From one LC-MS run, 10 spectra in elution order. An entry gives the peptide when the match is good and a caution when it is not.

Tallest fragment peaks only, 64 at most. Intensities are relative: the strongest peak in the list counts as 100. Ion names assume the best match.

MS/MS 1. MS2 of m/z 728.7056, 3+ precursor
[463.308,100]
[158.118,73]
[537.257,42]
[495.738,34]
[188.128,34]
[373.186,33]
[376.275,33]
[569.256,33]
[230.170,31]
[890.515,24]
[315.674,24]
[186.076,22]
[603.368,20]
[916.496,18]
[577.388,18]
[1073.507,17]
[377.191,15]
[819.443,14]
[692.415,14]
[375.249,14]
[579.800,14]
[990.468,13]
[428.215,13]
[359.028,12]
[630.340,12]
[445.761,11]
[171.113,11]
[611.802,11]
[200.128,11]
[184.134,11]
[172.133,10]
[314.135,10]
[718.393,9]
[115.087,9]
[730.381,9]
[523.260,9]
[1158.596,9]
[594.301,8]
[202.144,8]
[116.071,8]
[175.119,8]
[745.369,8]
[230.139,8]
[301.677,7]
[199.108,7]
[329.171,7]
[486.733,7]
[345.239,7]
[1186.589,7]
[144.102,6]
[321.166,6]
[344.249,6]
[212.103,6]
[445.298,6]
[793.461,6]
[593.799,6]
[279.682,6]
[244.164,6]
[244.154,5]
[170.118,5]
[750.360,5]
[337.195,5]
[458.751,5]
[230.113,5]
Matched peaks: nothing assigned
Best match: no confident match

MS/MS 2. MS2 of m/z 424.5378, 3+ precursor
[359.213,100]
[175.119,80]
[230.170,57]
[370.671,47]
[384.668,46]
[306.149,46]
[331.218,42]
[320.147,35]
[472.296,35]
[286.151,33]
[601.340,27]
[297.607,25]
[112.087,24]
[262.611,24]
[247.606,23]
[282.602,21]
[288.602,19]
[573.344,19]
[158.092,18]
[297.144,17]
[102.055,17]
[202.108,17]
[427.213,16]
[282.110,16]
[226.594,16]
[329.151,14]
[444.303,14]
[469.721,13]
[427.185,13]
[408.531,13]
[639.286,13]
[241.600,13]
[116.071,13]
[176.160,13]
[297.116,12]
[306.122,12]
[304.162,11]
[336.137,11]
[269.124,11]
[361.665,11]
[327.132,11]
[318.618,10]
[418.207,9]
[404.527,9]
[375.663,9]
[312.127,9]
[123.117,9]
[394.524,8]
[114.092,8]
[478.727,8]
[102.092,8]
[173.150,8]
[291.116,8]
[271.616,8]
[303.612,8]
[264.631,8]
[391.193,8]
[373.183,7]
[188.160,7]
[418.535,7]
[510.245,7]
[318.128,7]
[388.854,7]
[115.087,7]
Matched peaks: nothing assigned
Best match: no reliable match

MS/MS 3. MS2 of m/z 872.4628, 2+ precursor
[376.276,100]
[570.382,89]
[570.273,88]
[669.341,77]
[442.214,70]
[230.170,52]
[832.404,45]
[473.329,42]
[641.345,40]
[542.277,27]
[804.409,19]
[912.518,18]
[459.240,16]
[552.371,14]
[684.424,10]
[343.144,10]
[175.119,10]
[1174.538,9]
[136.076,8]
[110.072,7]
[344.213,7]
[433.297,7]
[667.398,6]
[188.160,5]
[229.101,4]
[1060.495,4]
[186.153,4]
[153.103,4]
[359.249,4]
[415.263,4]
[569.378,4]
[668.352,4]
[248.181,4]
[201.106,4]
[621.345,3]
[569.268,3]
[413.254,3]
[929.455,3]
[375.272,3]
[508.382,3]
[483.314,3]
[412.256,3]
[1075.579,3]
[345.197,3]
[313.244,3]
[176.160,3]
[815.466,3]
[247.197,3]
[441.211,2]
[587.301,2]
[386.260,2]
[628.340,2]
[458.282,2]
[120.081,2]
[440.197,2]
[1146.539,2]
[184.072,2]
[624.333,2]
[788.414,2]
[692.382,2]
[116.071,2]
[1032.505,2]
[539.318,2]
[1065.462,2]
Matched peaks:
- 376.276: y1 +K(tmt)
- 473.329: y2 +P
- 570.382: y3 +P
- 684.424: y4 +N
- 815.466: y5 +M
- 912.518: y6 +P
- 1075.579: y7 +Y
- 345.197: b1 +(tmt)-D
- 442.214: b2 +D(-h2o)
- 570.273: b3 +Q
- 669.341: b4 +V
- 832.404: b5 +Y
- 929.455: b6 +P
- 1060.495: b7 +M
- 1174.538: b8 +N
- 359.249: y1-NH3
- 552.371: y3-H2O
- 667.398: y4-NH3
- 542.277: a3
- 641.345: a4
- 804.409: a5
- 1032.505: a7
- 1146.539: a8
- 201.106: internal PM-CO
- 229.101: internal PM
- 343.144: internal PMN
- 440.197: internal PMNP
- 136.076: imm. Y
- 230.170: cleaved tag
Best match: (tmt)-DD(-h2o)QVYPMNPPK(tmt)
Confidence: 85%
Runners-up: another sequence or form (prob. 15%)

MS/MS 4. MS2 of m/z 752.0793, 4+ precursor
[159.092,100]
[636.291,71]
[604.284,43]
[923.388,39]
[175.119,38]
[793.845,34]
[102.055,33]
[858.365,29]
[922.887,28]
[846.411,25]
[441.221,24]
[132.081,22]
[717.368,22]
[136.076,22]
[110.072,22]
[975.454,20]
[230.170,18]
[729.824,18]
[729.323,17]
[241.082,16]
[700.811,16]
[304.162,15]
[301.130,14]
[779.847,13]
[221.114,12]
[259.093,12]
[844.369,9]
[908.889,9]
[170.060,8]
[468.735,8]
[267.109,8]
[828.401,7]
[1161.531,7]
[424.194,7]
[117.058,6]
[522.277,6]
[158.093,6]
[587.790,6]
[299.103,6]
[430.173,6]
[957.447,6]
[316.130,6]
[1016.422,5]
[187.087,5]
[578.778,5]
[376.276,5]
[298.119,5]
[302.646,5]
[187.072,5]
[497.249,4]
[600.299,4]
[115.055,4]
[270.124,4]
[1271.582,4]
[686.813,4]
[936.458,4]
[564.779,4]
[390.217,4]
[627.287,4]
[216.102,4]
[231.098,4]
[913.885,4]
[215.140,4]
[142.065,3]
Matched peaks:
- 175.119: y1 +R
- 304.162: y2 +E
- 441.221: y3 +H
- 221.114: y3(2+)
- 604.284: y4 +Y
- 302.646: y4(2+)
- 717.368: y5 +I
- 846.411: y6 +E
- 975.454: y7 +E
- 1161.531: y8 +W
- 522.277: b2 +(tmt)-YE
- 936.458: b5 +REE
- 468.735: b5(2+)
- 497.249: b6(2+) +G
- 578.778: b7(2+) +Y
- 1271.582: b8 +D
- 636.291: b8(2+)
- 700.811: b9(2+) +E
- 729.323: b10(2+) +G
- 793.845: b11(2+) +E
- 858.365: b12(2+) +E
- 922.887: b13(2+) +E
- 158.093: y1-NH3
- 424.194: y3-NH3
- 828.401: y6-H2O
- 957.447: y7-H2O
- 627.287: b8-H2O(2+)
- 913.885: b13-H2O(2+)
- 187.072: internal EG
- 231.098: internal EE-CO
- 241.082: internal EE-H2O
- 259.093: internal EE
- 267.109: internal HE
- 298.119: internal EW-H2O
- 301.130: internal YH
- 316.130: internal EW
- 430.173: internal YHE
- 102.055: imm. E
- 110.072: imm. H
- 136.076: imm. Y
- 159.092: imm. W
- 230.170: cleaved tag
- 729.824: b10(2+) isotope
- 923.388: b13(2+) isotope
Best match: (tmt)-YEREEGYDEGEEEWEEIYHER
Confidence: 99%

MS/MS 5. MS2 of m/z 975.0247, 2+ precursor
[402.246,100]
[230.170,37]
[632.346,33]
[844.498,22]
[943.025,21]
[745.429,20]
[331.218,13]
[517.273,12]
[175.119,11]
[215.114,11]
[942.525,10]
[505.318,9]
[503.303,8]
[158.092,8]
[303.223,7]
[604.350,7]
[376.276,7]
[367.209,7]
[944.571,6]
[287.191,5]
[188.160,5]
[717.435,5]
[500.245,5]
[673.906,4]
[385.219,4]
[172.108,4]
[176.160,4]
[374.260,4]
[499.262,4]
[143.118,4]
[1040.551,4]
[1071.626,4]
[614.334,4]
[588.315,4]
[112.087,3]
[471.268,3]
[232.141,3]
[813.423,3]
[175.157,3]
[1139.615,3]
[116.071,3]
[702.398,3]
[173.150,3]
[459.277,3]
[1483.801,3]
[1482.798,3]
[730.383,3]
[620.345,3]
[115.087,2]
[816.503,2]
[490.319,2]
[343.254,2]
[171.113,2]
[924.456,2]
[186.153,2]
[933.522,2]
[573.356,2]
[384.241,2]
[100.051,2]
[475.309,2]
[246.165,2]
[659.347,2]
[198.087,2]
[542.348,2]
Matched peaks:
- 175.119: y1 +R
- 232.141: y2 +G
- 402.246: y4 +GI
- 517.273: y5 +N(deam)
- 588.315: y6 +A
- 659.347: y7 +A
- 730.383: y8 +A
- 331.218: b1 +(tmt)-T
- 503.303: b3 +AT
- 632.346: b4 +E
- 745.429: b5 +I
- 844.498: b6 +V
- 1071.626: b8 +VQ
- 158.092: y1-NH3
- 215.114: y2-NH3
- 385.219: y4-NH3
- 500.245: y5-NH3
- 813.423: y9-CH4SO
- 1040.551: y11-CH4SO
- 1139.615: y12-CH4SO
- 1482.798: y15-CH4SO
- 384.241: b2-H2O
- 614.334: b4-H2O
- 303.223: a1
- 374.260: a2
- 475.309: a3
- 604.350: a4
- 717.435: a5
- 816.503: a6
- 942.525: parent-CH4SO(2+)
- 143.118: internal GI-CO
- 171.113: internal GI
- 112.087: imm. R-NH3
- 230.170: cleaved tag
- 943.025: parent-CH4SO(2+) isotope
- 1483.801: y15-CH4SO isotope
Best match: (tmt)-TATEIVVQM(ox)AAAN(deam)GIGR as its M+1 isotope
Confidence: 90%

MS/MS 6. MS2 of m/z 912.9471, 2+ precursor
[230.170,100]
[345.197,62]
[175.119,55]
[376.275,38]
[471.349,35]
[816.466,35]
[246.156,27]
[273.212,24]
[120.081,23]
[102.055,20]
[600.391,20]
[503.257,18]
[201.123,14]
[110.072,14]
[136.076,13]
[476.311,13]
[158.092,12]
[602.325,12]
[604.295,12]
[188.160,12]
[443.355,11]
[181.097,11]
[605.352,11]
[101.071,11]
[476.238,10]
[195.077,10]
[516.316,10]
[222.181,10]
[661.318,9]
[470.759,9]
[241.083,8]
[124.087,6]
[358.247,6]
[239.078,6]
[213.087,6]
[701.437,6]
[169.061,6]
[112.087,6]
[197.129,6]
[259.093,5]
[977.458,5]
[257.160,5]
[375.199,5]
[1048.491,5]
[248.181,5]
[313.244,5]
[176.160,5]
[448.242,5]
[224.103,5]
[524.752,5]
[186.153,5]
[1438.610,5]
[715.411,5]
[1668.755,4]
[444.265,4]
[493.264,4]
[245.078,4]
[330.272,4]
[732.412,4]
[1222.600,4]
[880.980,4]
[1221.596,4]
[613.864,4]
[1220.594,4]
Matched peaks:
- 175.119: y1 +R
- 516.316: y4 +EIV
- 1220.594: y11
- 345.197: b1 +(tmt)-D
- 476.238: b2 +M
- 604.295: b3 +Q
- 661.318: b4 +G
- 977.458: b7 +STQ
- 1048.491: b8 +A
- 158.092: y1-NH3
- 257.160: y2-NH3
- 448.242: a2
- 101.071: imm. Q
- 102.055: imm. E
- 112.087: imm. R-NH3
- 230.170: cleaved tag
- 1221.596: y11 isotope
- 1222.600: y11 2nd isotope
Best match: (tmt)-DMQGSTQAMEEIVR as its M+1 isotope
Confidence: 99%

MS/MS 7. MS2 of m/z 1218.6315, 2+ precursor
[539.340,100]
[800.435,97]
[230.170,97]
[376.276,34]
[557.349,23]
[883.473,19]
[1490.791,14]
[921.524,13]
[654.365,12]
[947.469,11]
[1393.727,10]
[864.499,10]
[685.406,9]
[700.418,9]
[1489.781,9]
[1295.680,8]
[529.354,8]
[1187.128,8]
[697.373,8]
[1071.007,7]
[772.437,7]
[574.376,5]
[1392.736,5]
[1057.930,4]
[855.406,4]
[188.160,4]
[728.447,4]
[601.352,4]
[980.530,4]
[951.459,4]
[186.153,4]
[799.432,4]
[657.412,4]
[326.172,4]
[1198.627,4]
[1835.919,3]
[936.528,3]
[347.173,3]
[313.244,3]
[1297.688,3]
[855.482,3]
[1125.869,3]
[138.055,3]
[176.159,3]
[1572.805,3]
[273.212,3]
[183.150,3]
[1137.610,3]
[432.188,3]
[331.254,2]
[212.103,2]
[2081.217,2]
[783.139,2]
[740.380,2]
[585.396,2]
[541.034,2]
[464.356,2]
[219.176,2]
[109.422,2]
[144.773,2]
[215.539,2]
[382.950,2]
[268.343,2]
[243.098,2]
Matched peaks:
- 376.276: y1 +K(tmt)
- 539.340: y2 +Y
- 654.365: y3 +D
- 864.499: y5 +PI
- 921.524: y6 +G
- 1198.627: y9 +GGY
- 1295.680: y10 +P
- 1392.736: y11 +P
- 1489.781: y12 +P
- 557.349: b2 +(tmt)-VK(succ)
- 685.406: b3 +Q
- 800.435: b4 +D
- 947.469: b5 +M(ox)
- 883.473: b5-CH4SO
- 980.530: b6-CH4SO
- 529.354: a2
- 657.412: a3
- 772.437: a4
- 212.103: internal PGG
- 326.172: internal PID
- 432.188: internal PGGYG
- 230.170: cleaved tag
- 1490.791: y12 isotope
Best match: (tmt)-VK(succ)QDM(ox)PPPGGYGPIDYK(tmt)
Confidence: 90%

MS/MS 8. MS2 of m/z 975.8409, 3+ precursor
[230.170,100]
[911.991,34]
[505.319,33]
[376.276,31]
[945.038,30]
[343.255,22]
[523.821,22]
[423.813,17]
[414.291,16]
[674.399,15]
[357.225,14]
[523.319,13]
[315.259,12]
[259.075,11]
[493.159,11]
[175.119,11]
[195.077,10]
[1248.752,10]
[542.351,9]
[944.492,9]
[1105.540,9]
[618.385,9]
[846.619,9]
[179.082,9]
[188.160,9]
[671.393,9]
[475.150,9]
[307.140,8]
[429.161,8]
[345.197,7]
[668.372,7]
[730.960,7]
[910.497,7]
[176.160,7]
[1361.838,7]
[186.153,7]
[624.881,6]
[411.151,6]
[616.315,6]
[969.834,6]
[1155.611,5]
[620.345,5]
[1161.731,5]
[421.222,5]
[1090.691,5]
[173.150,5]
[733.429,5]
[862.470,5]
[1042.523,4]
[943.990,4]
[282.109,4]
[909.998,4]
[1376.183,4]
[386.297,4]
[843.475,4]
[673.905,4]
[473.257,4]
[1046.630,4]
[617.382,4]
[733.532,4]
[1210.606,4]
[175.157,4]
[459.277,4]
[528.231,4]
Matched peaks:
- 376.276: y1 +K(tmt)
- 505.319: y2 +E
- 620.345: y3 +D
- 733.429: y4 +L
- 673.905: y7(2+) +K(tmt)QQ
- 343.255: b1 +(tmt)-L
- 414.291: b2 +A
- 542.351: b3 +Q
- 671.393: b4 +E
- 1210.606: b17(2+)
- 843.475: y5-H2O
- 315.259: a1
- 386.297: a2
- 969.834: parent-NH3(3+)
- 230.170: cleaved tag
Best match: (tmt)-LAQESTM(ox)DVENDK(tmt)QQLDEK(tmt) as its M+1 isotope
Confidence: 70%
Runners-up: (tmt)-LAQESTM(ox)DVENDK(tmt)QQ(deam)LDEK(tmt) (prob. 10%); (tmt)-LAQESTM(ox)DVEN(deam)DK(tmt)QQLDEK(tmt) (prob. 10%); another sequence or form (prob. 10%)

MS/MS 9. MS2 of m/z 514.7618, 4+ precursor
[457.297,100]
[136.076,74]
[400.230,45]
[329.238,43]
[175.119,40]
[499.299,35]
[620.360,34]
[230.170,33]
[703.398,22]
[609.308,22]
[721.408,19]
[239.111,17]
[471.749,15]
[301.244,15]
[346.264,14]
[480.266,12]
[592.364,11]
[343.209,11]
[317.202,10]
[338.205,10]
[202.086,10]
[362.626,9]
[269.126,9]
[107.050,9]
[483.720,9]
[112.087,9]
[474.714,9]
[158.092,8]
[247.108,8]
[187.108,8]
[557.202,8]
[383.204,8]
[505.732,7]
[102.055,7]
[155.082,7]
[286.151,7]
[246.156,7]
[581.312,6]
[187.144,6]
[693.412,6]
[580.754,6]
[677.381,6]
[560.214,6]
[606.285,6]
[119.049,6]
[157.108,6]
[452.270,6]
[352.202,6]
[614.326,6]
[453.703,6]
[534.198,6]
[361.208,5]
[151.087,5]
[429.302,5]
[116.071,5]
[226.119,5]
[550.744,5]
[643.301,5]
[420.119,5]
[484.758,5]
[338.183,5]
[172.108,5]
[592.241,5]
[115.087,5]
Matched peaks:
- 175.119: y1 +R
- 246.156: y2 +A
- 343.209: y3 +P
- 172.108: y3(2+)
- 400.230: y4 +G
- 499.299: y5 +V
- 505.732: y10(2+)
- 329.238: b1 +(tmt)-V
- 457.297: b2 +Q
- 620.360: b3 +Y
- 721.408: b4 +T
- 157.108: y1-H2O
- 158.092: y1-NH3
- 383.204: y4-NH3
- 703.398: b4-H2O
- 301.244: a1
- 429.302: a2
- 592.364: a3
- 693.412: a4
- 155.082: internal GP
- 226.119: internal GPA
- 112.087: imm. R-NH3
- 136.076: imm. Y
- 230.170: cleaved tag
Best match: (tmt)-VQYTLPDGSTLDVGPAR, carrying a calcium ion in place of two protons (+37.947 Da) at an undetermined site
Confidence: 90%

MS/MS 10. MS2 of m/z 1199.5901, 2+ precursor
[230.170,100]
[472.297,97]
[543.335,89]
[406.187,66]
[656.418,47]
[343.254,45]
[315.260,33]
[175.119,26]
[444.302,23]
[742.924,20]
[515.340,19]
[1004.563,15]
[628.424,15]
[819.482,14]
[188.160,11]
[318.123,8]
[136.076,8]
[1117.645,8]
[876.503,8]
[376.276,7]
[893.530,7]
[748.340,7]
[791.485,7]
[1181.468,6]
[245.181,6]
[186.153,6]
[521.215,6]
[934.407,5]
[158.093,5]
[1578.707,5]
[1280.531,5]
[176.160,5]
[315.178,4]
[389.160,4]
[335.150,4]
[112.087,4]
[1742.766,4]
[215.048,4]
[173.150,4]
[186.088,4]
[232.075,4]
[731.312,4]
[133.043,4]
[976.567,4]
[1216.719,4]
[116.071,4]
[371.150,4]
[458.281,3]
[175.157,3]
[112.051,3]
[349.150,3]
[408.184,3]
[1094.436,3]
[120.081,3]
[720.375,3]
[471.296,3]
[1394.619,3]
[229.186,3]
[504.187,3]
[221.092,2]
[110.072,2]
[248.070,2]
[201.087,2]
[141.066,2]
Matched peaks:
- 175.119: y1 +R
- 335.150: y2 +C(cam)
- 406.187: y3 +A
- 521.215: y4 +D
- 748.340: y6 +NL
- 934.407: y8 +GE
- 1094.436: y9 +C(cam)
- 1181.468: y10 +S
- 1280.531: y11 +V
- 1578.707: y14 +GQL
- 343.254: b1 +(tmt)-L
- 472.297: b2 +E
- 543.335: b3 +A
- 656.418: b4 +L
- 819.482: b5 +Y
- 876.503: b6 +G
- 1004.563: b7 +Q
- 1117.645: b8 +L
- 1216.719: b9 +V
- 158.093: y1-NH3
- 318.123: y2-NH3
- 389.160: y3-NH3
- 504.187: y4-NH3
- 731.312: y6-NH3
- 315.260: a1
- 444.302: a2
- 515.340: a3
- 628.424: a4
- 791.485: a5
- 976.567: a7
- 186.088: internal GQ
- 201.087: internal EA
- 221.092: internal YG
- 232.075: internal AC(cam)
- 248.070: internal SC(cam)
- 349.150: internal YGQ
- 112.087: imm. R-NH3
- 133.043: imm. C(cam)
- 136.076: imm. Y
- 230.170: cleaved tag
Best match: (tmt)-LEALYGQLVSC(cam)GENLDAC(cam)R as its M+1 isotope
Confidence: 99%

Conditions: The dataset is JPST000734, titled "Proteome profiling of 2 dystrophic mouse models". This sample is of Mus musculus origin. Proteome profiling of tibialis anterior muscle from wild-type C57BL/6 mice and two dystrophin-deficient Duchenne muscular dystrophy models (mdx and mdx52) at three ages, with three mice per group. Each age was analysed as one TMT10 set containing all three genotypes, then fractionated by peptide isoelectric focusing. Digest: trypsin. Data were collected with HCD fragmentation on Q Exactive.